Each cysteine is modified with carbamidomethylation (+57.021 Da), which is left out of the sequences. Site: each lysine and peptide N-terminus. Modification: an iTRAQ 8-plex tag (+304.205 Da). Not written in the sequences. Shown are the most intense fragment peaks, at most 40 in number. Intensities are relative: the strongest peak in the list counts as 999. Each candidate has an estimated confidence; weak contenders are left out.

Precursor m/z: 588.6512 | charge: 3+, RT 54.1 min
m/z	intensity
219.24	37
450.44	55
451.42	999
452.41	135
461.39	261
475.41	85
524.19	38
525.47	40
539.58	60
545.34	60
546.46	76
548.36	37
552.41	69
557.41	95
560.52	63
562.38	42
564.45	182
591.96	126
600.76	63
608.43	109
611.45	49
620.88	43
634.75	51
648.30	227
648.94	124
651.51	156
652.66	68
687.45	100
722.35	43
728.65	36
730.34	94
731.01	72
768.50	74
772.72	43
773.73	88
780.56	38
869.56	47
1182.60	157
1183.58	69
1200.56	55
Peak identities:
- 451.42: y1 +K
- 564.45: y2 +I
- 651.51: y3 +S
- 780.56: y4 +E
- 461.39: b2 +GV
- 608.43: b3 +F
- 768.50: b4 +C
- 869.56: b5 +T
- 557.41: b7++ +DE
- 1200.56: b8 +S
- 600.76: b8++
- 546.46: y2-H2O
- 548.36: b7-H2O++
- 1182.60: b8-H2O
- 591.96: b8-H2O++
- 648.30: b9-H2O++
- 452.41: y1 M+1
- 652.66: y3 M+1
- 1183.58: b8-H2O M+1
Assignment: GVFCTDESIK (prob. 99%)
Modified residues: only the fixed ones | Formula: C63[13C]14H126N18[15N]2O24S | Intensity explained: 70%

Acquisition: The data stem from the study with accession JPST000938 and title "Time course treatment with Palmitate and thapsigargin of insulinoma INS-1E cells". Sample: Rattus rattus. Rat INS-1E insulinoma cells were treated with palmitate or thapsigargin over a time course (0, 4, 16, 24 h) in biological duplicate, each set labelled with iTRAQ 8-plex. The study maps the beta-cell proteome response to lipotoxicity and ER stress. Experimental condition: material: INS-1E insulinoma cells; strain: INS-1E. Digestion: trypsin. MS2 spectra: CID, acquired on LTQ Orbitrap Velos. Fragment m/z values are accurate only to about 0.5.